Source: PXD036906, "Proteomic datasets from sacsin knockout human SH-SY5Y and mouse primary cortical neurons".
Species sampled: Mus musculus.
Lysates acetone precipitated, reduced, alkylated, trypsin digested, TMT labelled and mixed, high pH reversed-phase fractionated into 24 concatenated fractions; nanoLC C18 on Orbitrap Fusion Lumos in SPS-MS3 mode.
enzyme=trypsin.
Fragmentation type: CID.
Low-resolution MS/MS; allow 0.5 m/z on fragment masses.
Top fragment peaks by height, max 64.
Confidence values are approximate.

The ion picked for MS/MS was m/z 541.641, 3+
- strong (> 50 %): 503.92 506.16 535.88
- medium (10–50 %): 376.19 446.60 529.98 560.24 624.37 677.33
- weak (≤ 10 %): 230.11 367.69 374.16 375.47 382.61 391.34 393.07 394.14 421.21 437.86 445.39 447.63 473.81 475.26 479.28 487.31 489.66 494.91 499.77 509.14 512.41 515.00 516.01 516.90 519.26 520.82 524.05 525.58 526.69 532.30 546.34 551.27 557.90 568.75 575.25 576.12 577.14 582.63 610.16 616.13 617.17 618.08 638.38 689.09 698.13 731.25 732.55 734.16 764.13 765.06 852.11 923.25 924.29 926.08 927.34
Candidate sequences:
1) [+229.1629]-YFHSQNLQK[+229.1629] | firm, 99%
PTMs: a TMT 6/10/11-plex tag on the N-terminus and a TMT 6/10/11-plex tag on K9; Calculated mass: 1621.8982 Da; Share of listed intensity explained: 54%; Organism: Mus musculus; Observed mass: 1621.901 Da; Order taken from the database: F2-H3, S4-Q5
Ion assignments: prec-H2O(3+) (535.88), b6(2+) or y2 (503.92), b7(2+) (560.24), y1 (376.19), b5(2+) (446.60), b8(2+) (624.37), b3 (677.33), y4 (731.25), y3 (617.17), b5-H2O(2+) (437.86), y6(2+) (473.81), b1 (393.07), y3 13C (618.08)